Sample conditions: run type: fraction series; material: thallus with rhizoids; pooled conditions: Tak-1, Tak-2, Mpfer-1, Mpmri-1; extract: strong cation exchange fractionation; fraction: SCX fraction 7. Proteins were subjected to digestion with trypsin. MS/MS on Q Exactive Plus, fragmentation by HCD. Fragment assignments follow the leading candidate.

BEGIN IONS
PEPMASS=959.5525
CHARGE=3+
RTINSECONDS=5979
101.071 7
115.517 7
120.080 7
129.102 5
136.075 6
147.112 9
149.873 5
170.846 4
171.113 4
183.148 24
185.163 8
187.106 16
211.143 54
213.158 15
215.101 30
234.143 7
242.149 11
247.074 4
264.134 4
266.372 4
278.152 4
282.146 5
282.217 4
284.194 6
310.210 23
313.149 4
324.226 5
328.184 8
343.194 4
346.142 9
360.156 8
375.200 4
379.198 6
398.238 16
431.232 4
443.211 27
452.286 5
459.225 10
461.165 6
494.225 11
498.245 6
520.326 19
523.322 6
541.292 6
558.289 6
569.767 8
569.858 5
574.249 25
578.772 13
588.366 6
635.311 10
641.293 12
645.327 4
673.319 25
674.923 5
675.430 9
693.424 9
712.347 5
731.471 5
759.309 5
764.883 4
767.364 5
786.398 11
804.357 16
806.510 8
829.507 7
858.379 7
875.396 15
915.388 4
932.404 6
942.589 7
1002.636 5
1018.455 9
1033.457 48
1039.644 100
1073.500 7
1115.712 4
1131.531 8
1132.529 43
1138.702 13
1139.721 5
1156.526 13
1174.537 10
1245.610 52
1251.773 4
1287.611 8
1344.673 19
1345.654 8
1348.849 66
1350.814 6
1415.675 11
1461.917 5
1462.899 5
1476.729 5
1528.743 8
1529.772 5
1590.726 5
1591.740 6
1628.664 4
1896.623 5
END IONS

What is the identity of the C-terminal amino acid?
K = lysine.

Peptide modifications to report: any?
Yes, record carbamidomethylation on C7.

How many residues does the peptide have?
27 residues long.

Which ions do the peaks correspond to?
147.11 y(1) +K, 234.14 y(2) +S, 588.37 y(6), 829.51 y(8) +LQ, 942.59 y(9) +L, 1039.64 y(10) +P, 520.33 y(10) 2+, 1138.70 y(11) +V, 569.86 y(11) 2+, 1251.77 y(12) +L, 1348.85 y(13) +P, 674.92 y(13) 2+, 1461.92 y(14) +L, 731.47 y(14) 2+, 213.16 b(2) +LV, 284.19 b(3) +A, 398.24 b(4) +N, 712.35 b(7) +PGC[Carbamidomethyl], 875.40 b(8) +Y, 1073.50 b(10) +PT, 1174.54 b(11) +T, 1287.61 b(12) +I, 1415.68 b(13) +Q, 1528.74 b(14) +L, 129.10 y(1)-H2O, 858.38 b(8)-NH3, 1156.53 b(11)-H2O, 185.16 a(2), 242.15 internal AGL, 310.21 internal PLV, 324.23 internal LPL, 343.19 internal TIQ, 452.29 internal IQLP, 523.32 internal PLLQA, 541.29 internal PTTIQ, 101.07 Imm-Q, 136.08 Imm-Y

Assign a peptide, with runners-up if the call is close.
LVANPGC[Carbamidomethyl]YPTTIQLPLVPLLQAGLISK
Estimated confidence: 99%

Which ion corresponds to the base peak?
m/z 1039.644 = y(10); the last 10 residues (PLLQAGLISK), charge 1+.

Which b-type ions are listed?
b2, b3, b4, b7, b8, b10, b11, b12, b13 and b14.

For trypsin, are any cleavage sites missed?
No, none.

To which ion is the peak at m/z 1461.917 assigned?
The peak at m/z 1461.917 belongs to y(14), i.e. the last 14 residues (LPLVPLLQAGLISK), charge 1+.